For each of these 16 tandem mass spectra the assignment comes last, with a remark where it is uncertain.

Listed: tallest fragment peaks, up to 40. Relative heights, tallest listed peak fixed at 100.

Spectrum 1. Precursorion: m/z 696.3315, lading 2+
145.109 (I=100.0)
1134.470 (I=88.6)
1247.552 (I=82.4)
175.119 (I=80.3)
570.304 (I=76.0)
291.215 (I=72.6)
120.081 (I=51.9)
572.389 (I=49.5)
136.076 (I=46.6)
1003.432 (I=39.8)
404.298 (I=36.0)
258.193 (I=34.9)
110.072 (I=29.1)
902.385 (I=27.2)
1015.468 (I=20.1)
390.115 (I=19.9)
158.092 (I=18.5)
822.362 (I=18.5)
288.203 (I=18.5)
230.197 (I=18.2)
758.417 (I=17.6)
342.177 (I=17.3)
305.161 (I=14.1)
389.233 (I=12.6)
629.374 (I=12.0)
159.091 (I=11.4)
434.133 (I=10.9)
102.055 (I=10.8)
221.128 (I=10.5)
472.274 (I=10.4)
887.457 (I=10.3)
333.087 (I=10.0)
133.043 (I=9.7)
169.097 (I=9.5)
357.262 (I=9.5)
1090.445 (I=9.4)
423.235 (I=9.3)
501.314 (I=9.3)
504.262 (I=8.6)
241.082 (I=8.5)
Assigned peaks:
  175.119 y1 +R
  423.235 y3 +TF
  570.304 y4 +F
  902.385 y7 +GC[Carbamidomethyl]D
  1003.432 y8 +T
  1134.470 y9 +M
  258.193 b1 +[iTRAQ4plex]-L
  389.233 b2 +M
  822.362 b6
  158.092 y1-NH3
  305.161 y2-NH3
  472.274 b3-H2O
  230.197 a1
  333.087 internal GC[Carbamidomethyl]D
  434.133 internal TGC[Carbamidomethyl]D
  120.081 imm. F
  133.043 imm. C(cam)
  145.109 cleaved tag
Proposed peptide: [iTRAQ4plex]-LMTGC[Carbamidomethyl]DFTFR, uncertain, 50% / [iTRAQ4plex]-IMTGC[Carbamidomethyl]DFTFR, uncertain, 50%

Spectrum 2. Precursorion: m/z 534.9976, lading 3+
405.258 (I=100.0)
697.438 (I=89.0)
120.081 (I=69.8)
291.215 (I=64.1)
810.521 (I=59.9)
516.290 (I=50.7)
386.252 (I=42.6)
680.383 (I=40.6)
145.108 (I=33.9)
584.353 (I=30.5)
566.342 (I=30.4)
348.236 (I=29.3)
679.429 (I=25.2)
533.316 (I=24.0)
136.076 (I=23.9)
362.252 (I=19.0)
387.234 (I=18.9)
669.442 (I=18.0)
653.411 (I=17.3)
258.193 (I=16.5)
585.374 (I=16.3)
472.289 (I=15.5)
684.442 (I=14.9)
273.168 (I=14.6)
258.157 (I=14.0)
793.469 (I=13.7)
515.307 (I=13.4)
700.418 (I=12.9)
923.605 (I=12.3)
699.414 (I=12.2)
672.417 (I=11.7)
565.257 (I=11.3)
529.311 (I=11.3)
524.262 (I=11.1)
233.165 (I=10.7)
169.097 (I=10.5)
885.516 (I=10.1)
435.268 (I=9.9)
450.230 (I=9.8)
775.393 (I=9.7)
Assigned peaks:
  291.215 y1 +K[iTRAQ4plex]
  348.236 y2 +G
  405.258 y3 +G
  533.316 y4 +Q
  680.383 y5 +F
  793.469 y6 +L
  273.168 b1 +[iTRAQ4plex]-Q
  386.252 b2 +L
  584.353 b4 +PT
  697.438 b5 +L
  810.521 b6 +I
  923.605 b7 +L
  515.307 y4-H2O
  516.290 y4-NH3
  566.342 b4-H2O
  679.429 b5-H2O
  669.442 a5
  120.081 imm. F
  145.108 cleaved tag
Proposed peptide: [iTRAQ4plex]-QLPTLILFQGGK[iTRAQ4plex], secure, 99%
Formula: C70[13C]6H127N17[15N]2O18 | Theoretical neutral mass: 1601.9748 Da | Precursor mass error: -2.4 ppm

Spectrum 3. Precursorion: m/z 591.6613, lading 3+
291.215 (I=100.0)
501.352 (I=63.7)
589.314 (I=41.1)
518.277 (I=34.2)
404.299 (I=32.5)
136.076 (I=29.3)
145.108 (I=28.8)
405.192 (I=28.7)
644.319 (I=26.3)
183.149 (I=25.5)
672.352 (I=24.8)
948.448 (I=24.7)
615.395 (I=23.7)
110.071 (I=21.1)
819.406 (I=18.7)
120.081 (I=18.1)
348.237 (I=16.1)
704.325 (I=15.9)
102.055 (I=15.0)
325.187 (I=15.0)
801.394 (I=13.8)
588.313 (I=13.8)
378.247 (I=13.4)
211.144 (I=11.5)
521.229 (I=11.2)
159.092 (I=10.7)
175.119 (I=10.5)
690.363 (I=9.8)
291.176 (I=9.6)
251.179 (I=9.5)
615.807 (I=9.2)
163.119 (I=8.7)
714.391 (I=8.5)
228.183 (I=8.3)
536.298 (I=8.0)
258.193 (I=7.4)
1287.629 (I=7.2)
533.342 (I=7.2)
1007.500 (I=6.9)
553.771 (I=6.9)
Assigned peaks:
  291.215 y1 +K[iTRAQ4plex]
  404.299 y2 +I
  501.352 y3 +P
  251.179 y3++
  615.395 y4 +N
  405.192 b2 +[iTRAQ4plex]-ME
  518.277 b3 +I
  589.314 b4 +A
  690.363 b5 +T
  819.406 b6 +E
  948.448 b7 +E
  672.352 b5-H2O
  801.394 b6-H2O
  183.149 internal PL-CO
  211.144 internal PL
  325.187 internal PLN
  102.055 imm. E
  145.108 cleaved tag
Proposed peptide: [iTRAQ4plex]-MEIATEEPLNPIK[iTRAQ4plex], secure, 99%
Formula: C73[13C]6H133N17[15N]2O24S | Theoretical neutral mass: 1771.9634 Da | Precursor mass error: -0.7 ppm

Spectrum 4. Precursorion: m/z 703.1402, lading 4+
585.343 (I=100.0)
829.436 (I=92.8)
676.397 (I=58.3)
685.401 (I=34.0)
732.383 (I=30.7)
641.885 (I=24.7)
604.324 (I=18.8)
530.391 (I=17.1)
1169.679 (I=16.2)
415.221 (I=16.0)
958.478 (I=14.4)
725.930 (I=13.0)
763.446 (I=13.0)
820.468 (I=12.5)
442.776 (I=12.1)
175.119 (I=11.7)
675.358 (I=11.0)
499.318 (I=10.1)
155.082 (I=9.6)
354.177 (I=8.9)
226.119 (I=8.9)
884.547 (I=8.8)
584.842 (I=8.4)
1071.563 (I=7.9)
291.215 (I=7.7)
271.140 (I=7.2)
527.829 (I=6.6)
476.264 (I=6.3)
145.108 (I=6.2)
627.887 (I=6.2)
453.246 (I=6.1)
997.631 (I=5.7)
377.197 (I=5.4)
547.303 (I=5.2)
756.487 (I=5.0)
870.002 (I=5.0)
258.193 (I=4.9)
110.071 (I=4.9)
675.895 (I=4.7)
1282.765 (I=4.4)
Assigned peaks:
  175.119 y1 +R
  377.197 y3 +MA
  476.264 y4 +V
  547.303 y5 +A
  604.324 y6 +G
  675.358 y7 +A
  732.383 y8 +G
  829.436 y9 +P
  415.221 y9++
  958.478 y10 +E
  1071.563 y11 +L
  258.193 b1 +[iTRAQ4plex]-L
  530.391 b2 +K[iTRAQ4plex]
  756.487 b4 +PE
  884.547 b5 +Q
  442.776 b5++
  997.631 b6 +L
  499.318 b6++
  527.829 b7++ +G
  1169.679 b8 +D
  585.343 b8++
  1282.765 b9 +I
  641.885 b9++
  685.401 b10++ +S
  763.446 b12++ +VG
  820.468 b13++ +N
  870.002 b14++ +V
  676.397 b10-H2O++
  725.930 b11-H2O++
  155.082 internal PG
  226.119 internal PGA
  271.140 internal VGN
  354.177 internal PGAGA
  453.246 internal PGAGAV
  145.108 cleaved tag
Proposed peptide: [iTRAQ4plex]-LK[iTRAQ4plex]PEQLGDISVGNVLEPGAGAVMAR, secure, 99%
Formula: C117[13C]6H209N33[15N]2O37S | Theoretical neutral mass: 2808.5411 Da | Precursor mass error: -3.4 ppm

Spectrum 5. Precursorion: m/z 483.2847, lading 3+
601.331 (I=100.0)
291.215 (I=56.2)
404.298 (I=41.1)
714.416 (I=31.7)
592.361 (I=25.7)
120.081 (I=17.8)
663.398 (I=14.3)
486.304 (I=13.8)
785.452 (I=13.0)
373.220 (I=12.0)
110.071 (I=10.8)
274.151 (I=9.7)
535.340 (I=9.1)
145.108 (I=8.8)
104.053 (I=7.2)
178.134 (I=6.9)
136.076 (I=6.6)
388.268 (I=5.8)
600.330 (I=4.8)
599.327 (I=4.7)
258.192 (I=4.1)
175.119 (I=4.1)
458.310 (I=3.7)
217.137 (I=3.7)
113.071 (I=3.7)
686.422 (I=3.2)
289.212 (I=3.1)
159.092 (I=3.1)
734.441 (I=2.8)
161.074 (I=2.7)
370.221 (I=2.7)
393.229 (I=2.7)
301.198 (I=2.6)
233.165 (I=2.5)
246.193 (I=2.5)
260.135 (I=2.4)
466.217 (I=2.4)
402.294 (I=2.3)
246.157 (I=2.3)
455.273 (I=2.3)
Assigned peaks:
  291.215 y1 +K[iTRAQ4plex]
  404.298 y2 +I
  535.340 y3 +M
  592.361 y4 +G
  663.398 y5 +A
  734.441 y6 +A
  274.151 b1 +[iTRAQ4plex]-E
  373.220 b2 +V
  486.304 b3 +L
  601.331 b4 +D
  714.416 b5 +I
  785.452 b6 +A
  246.157 a1
  458.310 a3
  686.422 a5
  104.053 imm. M
  145.108 cleaved tag
Proposed peptide: [iTRAQ4plex]-EVLDIAAGMIK[iTRAQ4plex], secure, 99%
Formula: C59[13C]6H114N14[15N]2O18S | Theoretical neutral mass: 1446.8360 Da | Precursor mass error: -2.6 ppm

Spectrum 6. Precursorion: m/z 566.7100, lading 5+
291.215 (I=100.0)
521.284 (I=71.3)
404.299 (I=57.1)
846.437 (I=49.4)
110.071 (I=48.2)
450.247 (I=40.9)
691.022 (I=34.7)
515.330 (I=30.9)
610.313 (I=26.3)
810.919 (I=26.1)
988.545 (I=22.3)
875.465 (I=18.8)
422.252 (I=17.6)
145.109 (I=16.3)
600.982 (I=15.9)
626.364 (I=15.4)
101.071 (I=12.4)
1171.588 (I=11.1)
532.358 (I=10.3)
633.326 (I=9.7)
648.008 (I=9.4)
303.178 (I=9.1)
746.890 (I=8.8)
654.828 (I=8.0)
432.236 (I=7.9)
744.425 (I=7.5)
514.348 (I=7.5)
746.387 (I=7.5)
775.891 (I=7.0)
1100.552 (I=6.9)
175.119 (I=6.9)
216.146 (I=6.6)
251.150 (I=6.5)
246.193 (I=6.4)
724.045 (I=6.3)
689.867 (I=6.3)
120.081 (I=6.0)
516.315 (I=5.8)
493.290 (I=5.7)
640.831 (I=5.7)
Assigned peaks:
  291.215 y1 +K[iTRAQ4plex]
  404.299 y2 +L
  532.358 y3 +Q
  216.146 b1 +[iTRAQ4plex]-A
  303.178 b2 +S
  450.247 b3 +F
  521.284 b4 +A
  633.326 b9++
  689.867 b10++ +L
  746.890 b11++ +N
  810.919 b12++ +Q
  846.437 b13++ +A
  610.313 b14+++ +H
  648.008 b15+++ +L
  691.022 b16+++ +E
  724.045 b17+++ +V
  514.348 y3-H2O
  515.330 y3-NH3
  432.236 b3-H2O
  422.252 a3
  493.290 a4
  251.150 internal HL
  101.071 imm. Q
  110.071 imm. H
  120.081 imm. F
  145.109 cleaved tag
Proposed peptide: [iTRAQ4plex]-ASFAPMEDK[iTRAQ4plex]LNQAHLEVQQLK[iTRAQ4plex], secure, 99%
Formula: C117[13C]9H205N32[15N]3O36S | Theoretical neutral mass: 2828.5220 Da | Precursor mass error: -3.0 ppm

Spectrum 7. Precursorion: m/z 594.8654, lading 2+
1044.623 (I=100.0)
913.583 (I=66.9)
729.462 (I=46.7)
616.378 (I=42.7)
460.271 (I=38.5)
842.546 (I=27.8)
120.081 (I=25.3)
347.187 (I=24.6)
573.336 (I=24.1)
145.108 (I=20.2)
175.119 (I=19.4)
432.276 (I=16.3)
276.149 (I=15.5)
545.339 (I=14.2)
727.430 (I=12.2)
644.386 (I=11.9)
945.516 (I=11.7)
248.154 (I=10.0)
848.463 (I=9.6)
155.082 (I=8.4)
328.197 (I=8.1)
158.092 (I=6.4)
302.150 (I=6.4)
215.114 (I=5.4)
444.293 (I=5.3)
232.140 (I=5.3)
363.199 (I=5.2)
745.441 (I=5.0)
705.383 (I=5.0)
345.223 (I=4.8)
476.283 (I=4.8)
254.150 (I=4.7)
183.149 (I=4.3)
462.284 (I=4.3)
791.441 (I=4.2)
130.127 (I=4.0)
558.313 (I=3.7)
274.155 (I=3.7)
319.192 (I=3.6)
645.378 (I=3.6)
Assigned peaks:
  175.119 y1 +R
  232.140 y2 +G
  345.223 y3 +L
  444.293 y4 +V
  545.339 y5 +T
  616.378 y6 +A
  729.462 y7 +L
  842.546 y8 +L
  913.583 y9 +A
  276.149 b1 +[iTRAQ4plex]-M
  347.187 b2 +A
  460.271 b3 +L
  644.386 b5 +LA
  745.441 b6 +T
  158.092 y1-NH3
  215.114 y2-NH3
  328.197 y3-NH3
  727.430 b6-H2O
  248.154 a1
  319.192 a2
  432.276 a3
  145.108 cleaved tag
Proposed peptide: [iTRAQ4plex]-MALLATVLGR, secure, 99%
Formula: C50[13C]3H97N14[15N]O13S | Theoretical neutral mass: 1187.7182 Da | Precursor mass error: -1.6 ppm

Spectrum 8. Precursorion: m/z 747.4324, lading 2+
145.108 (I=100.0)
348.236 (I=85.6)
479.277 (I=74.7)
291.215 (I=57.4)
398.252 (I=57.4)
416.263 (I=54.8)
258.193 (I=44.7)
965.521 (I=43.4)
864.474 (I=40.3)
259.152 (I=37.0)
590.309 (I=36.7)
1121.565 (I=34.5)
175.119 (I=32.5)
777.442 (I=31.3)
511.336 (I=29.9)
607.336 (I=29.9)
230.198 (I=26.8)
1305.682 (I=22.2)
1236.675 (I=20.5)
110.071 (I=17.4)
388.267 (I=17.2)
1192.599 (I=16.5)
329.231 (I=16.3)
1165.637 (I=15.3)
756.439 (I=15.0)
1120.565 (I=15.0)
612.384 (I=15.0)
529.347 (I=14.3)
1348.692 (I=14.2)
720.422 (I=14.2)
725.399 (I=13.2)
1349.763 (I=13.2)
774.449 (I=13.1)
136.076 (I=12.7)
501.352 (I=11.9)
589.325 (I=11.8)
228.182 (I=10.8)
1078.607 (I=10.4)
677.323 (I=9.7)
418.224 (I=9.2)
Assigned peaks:
  291.215 y1 +K[iTRAQ4plex]
  348.236 y2 +G
  479.277 y3 +M
  607.336 y4 +Q
  720.422 y5 +L
  777.442 y6 +G
  864.474 y7 +S
  965.521 y8 +T
  1078.607 y9 +L
  1165.637 y10 +S
  1236.675 y11 +A
  258.193 b1 +[iTRAQ4plex]-I
  329.231 b2 +A
  416.263 b3 +S
  529.347 b4 +L
  774.449 b7 +TSG
  589.325 y4-H2O
  590.309 y4-NH3
  398.252 b3-H2O
  511.336 b4-H2O
  612.384 b5-H2O
  756.439 b7-H2O
  230.198 a1
  388.267 a3
  501.352 a4
  145.108 cleaved tag
Proposed peptide: [iTRAQ4plex]-IASLTSGLQMGK[iTRAQ4plex], secure, 99%
Formula: C59[13C]6H116N16[15N]2O19S | Theoretical neutral mass: 1492.8527 Da | Precursor mass error: -1.6 ppm

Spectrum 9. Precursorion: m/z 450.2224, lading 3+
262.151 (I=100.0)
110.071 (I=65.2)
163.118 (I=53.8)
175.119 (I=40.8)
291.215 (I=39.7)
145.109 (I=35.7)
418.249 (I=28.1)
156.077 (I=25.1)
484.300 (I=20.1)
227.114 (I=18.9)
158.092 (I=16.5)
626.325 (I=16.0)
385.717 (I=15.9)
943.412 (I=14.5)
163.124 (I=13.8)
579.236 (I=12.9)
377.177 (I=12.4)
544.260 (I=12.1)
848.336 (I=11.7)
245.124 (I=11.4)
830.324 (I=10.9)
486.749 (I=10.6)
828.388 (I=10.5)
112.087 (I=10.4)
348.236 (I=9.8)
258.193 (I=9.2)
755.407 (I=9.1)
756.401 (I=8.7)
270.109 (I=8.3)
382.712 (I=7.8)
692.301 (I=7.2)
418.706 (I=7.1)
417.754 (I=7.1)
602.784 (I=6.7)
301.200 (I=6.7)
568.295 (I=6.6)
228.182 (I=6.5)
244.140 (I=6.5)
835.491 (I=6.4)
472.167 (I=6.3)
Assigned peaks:
  175.119 y1 +R
  262.151 y2 +S
  377.177 y3 +D
  579.236 y5 +SD
  848.336 y8 +PGD
  258.193 b1 +[iTRAQ4plex]-I
  385.717 b6++
  486.749 b8++ +SD
  544.260 b9++ +D
  158.092 y1-NH3
  244.140 y2-H2O
  245.124 y2-NH3
  830.324 y8-H2O
  484.300 b3-NH3
  270.109 internal PGD
  472.167 internal PGDSD
  112.087 imm. R-NH3
  145.109 cleaved tag
Proposed peptide: [iTRAQ4plex]-ISRPGDSDDSR, secure, 99%
Formula: C50[13C]3H89N18[15N]O22 | Theoretical neutral mass: 1347.6501 Da | Precursor mass error: -3.5 ppm

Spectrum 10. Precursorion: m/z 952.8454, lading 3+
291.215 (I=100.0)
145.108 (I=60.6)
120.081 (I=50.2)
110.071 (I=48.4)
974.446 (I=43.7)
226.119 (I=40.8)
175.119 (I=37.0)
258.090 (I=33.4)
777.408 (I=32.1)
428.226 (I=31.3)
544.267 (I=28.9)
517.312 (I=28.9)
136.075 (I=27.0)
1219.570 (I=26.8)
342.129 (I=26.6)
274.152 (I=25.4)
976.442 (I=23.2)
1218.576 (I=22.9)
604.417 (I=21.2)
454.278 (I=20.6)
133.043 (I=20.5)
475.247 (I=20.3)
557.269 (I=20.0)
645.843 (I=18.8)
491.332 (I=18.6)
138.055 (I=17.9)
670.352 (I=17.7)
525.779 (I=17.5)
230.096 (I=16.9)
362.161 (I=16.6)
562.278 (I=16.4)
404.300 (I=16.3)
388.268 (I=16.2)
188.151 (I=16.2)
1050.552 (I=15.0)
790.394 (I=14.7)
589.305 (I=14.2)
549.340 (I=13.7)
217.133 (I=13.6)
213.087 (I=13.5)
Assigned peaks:
  291.215 y1 +K[iTRAQ4plex]
  454.278 y2 +Y
  428.226 b3 +[iTRAQ4plex]-APD
  557.269 b4 +E
  670.352 b5 +L
  188.151 a1
  342.129 internal PDE
  110.071 imm. H
  120.081 imm. F
  136.075 imm. Y
  145.108 cleaved tag
Proposed peptide: [iTRAQ4plex]-APDELHYTYLDTFGRPVIVAYK[iTRAQ4plex], uncertain, 60% / another sequence or form, uncertain, 40%

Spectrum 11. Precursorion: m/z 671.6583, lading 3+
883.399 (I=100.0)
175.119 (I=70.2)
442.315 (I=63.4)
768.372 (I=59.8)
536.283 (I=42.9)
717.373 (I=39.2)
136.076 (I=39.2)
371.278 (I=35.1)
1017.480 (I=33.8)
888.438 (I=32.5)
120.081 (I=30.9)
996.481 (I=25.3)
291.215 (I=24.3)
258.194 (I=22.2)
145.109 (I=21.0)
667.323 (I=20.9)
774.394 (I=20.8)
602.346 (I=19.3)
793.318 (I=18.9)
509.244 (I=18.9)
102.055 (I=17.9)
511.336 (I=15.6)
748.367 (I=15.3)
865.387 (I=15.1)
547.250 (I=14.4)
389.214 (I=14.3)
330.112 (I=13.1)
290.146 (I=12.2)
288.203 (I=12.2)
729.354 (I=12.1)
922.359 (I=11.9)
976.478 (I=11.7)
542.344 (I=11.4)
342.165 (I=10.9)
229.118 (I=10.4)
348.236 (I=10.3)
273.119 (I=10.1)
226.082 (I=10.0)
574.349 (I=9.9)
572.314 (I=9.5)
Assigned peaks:
  175.119 y1 +R
  290.146 y2 +D
  389.214 y3 +V
  536.283 y4 +F
  667.323 y5 +M
  768.372 y6 +T
  883.399 y7 +D
  996.481 y8 +I
  258.194 b1 +[iTRAQ4plex]-L
  371.278 b2 +L
  442.315 b3 +A
  602.346 b4 +C[Carbamidomethyl]
  717.373 b5 +D
  774.394 b6 +G
  888.438 b7 +N
  1017.480 b8 +E
  273.119 y2-NH3
  865.387 y7-H2O
  574.349 a4
  229.118 internal ID
  102.055 imm. E
  120.081 imm. F
  145.109 cleaved tag
Proposed peptide: [iTRAQ4plex]-LLAC[Carbamidomethyl]DGNEIDTMFVDR, secure, 99%
Formula: C82[13C]3H137N22[15N]O29S2 | Theoretical neutral mass: 2011.9465 Da | Precursor mass error: +3.3 ppm

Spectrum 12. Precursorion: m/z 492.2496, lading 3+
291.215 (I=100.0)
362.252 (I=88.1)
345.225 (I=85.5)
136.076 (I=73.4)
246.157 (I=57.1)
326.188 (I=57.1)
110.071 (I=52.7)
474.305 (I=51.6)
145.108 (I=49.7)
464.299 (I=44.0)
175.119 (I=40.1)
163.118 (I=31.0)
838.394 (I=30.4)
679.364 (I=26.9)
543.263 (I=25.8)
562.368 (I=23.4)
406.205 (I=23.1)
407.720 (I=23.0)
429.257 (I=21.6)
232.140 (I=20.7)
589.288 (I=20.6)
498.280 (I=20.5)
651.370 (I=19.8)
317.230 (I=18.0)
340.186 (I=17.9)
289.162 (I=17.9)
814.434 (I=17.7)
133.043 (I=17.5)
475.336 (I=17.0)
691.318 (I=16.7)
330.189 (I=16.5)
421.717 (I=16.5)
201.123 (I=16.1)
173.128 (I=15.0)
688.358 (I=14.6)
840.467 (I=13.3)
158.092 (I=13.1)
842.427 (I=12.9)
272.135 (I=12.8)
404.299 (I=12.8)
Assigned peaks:
  175.119 y1 +R
  406.205 y4 +SGS
  543.263 y5 +H
  272.135 y5++
  330.189 b2 +[iTRAQ4plex]-GQ
  429.257 b3 +V
  589.288 b4 +C[Carbamidomethyl]
  688.358 b5 +V
  158.092 y1-NH3
  110.071 imm. H
  133.043 imm. C(cam)
  145.108 cleaved tag
Proposed peptide: [iTRAQ4plex]-GQVC[Carbamidomethyl]VMIHSGSR, secure, 99%
Formula: C57[13C]3H103N20[15N]O18S2 | Theoretical neutral mass: 1473.7302 Da | Precursor mass error: -2.2 ppm

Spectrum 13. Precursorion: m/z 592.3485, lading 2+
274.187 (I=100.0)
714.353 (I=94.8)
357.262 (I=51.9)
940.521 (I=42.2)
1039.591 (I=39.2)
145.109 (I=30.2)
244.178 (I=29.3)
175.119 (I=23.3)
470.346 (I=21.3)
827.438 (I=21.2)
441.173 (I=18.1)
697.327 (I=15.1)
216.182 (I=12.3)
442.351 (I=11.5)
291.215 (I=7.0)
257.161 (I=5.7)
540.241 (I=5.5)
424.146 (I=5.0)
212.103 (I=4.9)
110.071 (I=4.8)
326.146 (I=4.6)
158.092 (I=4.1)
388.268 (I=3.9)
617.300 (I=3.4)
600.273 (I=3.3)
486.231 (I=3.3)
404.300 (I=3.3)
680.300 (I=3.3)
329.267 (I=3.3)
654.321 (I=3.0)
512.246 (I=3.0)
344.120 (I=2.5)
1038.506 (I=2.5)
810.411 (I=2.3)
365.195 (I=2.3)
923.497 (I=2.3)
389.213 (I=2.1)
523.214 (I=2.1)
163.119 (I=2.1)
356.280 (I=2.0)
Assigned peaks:
  175.119 y1 +R
  274.187 y2 +V
  389.213 y3 +D
  617.300 y5 +NN
  714.353 y6 +P
  827.438 y7 +I
  940.521 y8 +L
  244.178 b1 +[iTRAQ4plex]-V
  357.262 b2 +L
  470.346 b3 +I
  158.092 y1-NH3
  257.161 y2-NH3
  486.231 y4-NH3
  600.273 y5-NH3
  697.327 y6-NH3
  810.411 y7-NH3
  923.497 y8-NH3
  216.182 a1
  329.267 a2
  442.351 a3
  212.103 internal PN
  326.146 internal PNN
  344.120 internal NND
  441.173 internal PNND
  540.241 internal PNNDV
  145.109 cleaved tag
Proposed peptide: [iTRAQ4plex]-VLIPNNDVR, secure, 99%
Formula: C49[13C]3H90N15[15N]O15 | Theoretical neutral mass: 1182.6843 Da | Precursor mass error: -1.5 ppm

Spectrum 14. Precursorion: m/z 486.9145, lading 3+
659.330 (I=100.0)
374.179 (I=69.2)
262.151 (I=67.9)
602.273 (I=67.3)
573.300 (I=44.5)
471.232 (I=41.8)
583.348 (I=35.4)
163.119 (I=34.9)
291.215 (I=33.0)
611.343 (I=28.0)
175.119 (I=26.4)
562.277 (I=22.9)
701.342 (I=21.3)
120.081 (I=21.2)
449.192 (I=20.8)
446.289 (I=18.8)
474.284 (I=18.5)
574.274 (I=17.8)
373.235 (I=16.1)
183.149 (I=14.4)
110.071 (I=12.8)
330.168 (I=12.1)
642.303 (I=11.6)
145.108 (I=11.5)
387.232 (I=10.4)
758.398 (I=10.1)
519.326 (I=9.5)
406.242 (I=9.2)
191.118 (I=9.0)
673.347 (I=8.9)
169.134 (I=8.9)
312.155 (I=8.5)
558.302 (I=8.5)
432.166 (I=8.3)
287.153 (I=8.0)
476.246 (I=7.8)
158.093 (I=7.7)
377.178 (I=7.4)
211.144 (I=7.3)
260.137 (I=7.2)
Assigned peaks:
  175.119 y1 +R
  449.192 y3 +C[Carbamidomethyl]N
  562.277 y4 +L
  659.330 y5 +P
  330.168 y5++
  758.398 y6 +V
  260.137 b1 +[iTRAQ4plex]-D
  374.179 b2 +N
  471.232 b3 +P
  602.273 b4 +M
  701.342 b5 +V
  158.093 y1-NH3
  432.166 y3-NH3
  642.303 y5-NH3
  574.274 a4
  673.347 a5
  183.149 internal PL-CO
  211.144 internal PL
  145.108 cleaved tag
Proposed peptide: [iTRAQ4plex]-DNPMVVPLC[Carbamidomethyl]NR, secure, 99%
Formula: C58[13C]3H103N18[15N]O18S2 | Theoretical neutral mass: 1457.7241 Da | Precursor mass error: -1.7 ppm

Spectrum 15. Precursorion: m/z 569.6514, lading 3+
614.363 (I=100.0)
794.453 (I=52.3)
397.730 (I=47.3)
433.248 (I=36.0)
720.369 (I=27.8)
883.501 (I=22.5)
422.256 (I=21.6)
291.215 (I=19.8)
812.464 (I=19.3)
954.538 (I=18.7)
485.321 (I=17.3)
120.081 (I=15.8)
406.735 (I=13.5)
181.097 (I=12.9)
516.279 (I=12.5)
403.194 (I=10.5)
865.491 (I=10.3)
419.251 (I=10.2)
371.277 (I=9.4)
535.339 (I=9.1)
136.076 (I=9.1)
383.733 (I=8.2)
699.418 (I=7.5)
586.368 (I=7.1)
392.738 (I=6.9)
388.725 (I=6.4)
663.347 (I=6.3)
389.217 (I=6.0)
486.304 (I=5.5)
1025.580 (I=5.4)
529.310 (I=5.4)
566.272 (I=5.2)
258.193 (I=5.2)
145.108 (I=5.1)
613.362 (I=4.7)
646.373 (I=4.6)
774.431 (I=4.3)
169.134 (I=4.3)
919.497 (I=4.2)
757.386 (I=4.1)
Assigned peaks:
  291.215 y1 +K[iTRAQ4plex]
  422.256 y2 +M
  535.339 y3 +I
  403.194 b2 +[iTRAQ4plex]-EE
  516.279 b3 +I
  663.347 b4 +F
  720.369 b5 +G
  646.373 y4-NH3
  774.431 y5-NH3
  120.081 imm. F
  145.108 cleaved tag
Proposed peptide: [iTRAQ4plex]-EEIFGPVQQIMK[iTRAQ4plex], secure, 99%
Formula: C72[13C]6H127N17[15N]2O21S | Theoretical neutral mass: 1705.9317 Da | Precursor mass error: +0.4 ppm

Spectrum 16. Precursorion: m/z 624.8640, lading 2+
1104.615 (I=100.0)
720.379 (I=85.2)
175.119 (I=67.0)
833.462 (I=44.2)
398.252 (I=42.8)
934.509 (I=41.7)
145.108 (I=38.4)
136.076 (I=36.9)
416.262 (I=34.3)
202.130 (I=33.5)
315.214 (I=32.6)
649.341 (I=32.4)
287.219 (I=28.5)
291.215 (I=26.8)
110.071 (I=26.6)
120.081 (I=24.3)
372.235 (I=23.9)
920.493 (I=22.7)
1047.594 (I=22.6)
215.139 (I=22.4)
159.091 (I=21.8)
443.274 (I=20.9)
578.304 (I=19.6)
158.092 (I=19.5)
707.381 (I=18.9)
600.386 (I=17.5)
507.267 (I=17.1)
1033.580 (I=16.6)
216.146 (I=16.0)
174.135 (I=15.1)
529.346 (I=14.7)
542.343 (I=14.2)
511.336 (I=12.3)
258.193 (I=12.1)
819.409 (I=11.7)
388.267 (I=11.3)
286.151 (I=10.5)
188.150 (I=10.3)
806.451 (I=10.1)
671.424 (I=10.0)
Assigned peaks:
  175.119 y1 +R
  707.381 y6
  806.451 y7 +V
  920.493 y8 +N
  1033.580 y9 +I
  216.146 b1 +[iTRAQ4plex]-A
  443.274 b3 +IN
  542.343 b4 +V
  158.092 y1-NH3
  188.150 a1
  120.081 imm. F
  145.108 cleaved tag
Proposed peptide: [iTRAQ4plex]-AINVFISANR, secure, 99%
Formula: C53[13C]3H93N16[15N]O15 | Theoretical neutral mass: 1247.7108 Da | Precursor mass error: +2.1 ppm

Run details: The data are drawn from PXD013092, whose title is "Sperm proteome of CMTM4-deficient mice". Species sampled: Mus musculus. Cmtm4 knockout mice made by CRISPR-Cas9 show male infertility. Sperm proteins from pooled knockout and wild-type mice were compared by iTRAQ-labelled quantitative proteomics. Experimental condition: material: sperm; itraq mix: Cmtm4 knockout and wild type. Proteolysis: trypsin. Acquisition instrument: Q Exactive.